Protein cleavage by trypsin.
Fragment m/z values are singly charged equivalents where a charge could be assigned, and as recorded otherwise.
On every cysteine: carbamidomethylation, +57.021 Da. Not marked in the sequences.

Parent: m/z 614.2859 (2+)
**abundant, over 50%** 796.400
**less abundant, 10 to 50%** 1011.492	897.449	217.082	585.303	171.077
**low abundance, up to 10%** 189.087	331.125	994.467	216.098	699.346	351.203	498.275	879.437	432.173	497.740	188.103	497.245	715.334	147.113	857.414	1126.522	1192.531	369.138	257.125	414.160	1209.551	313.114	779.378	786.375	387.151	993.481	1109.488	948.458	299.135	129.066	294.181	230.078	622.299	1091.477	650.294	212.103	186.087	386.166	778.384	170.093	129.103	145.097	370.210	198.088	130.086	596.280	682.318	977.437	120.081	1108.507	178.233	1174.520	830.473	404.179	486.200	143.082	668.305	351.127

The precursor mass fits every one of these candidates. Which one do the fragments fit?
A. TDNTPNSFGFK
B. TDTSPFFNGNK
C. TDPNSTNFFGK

It is A, TDNTPNSFGFK. Matched b and y ion counts: 13 for A, 4 for B and 6 for C.

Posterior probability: 99%
Ion assignments:
m/z 147.113: y(1)
m/z 294.181: y(2)
m/z 351.203: y(3)
m/z 498.275: y(4)
m/z 585.303: y(5)
m/z 699.346: y(6)
m/z 796.400: y(7)
m/z 897.449: y(8)
m/z 1011.492: y(9)
m/z 1126.522: y(10)
m/z 217.082: b(2)
m/z 331.125: b(3)
m/z 432.173: b(4)
m/z 129.103: y(1)-H2O
m/z 130.086: y(1)-NH3
m/z 682.318: y(6)-NH3
m/z 778.384: y(7)-H2O
m/z 779.378: y(7)-NH3
m/z 879.437: y(8)-H2O
m/z 993.481: y(9)-H2O
m/z 994.467: y(9)-NH3
m/z 497.245: y(9)-H2O 2+
m/z 497.740: y(9)-NH3 2+
m/z 1108.507: y(10)-H2O
m/z 1109.488: y(10)-NH3
m/z 313.114: b(3)-H2O
m/z 414.160: b(4)-H2O
m/z 189.087: a(2)
m/z 404.179: a(4)
m/z 188.103: int NT-CO
m/z 198.088: int NT-H2O
m/z 212.103: int PN
m/z 216.098: int NT
m/z 230.078: int DN
m/z 299.135: int PNS
m/z 650.294: int PNSFGF
m/z 120.081: immonium F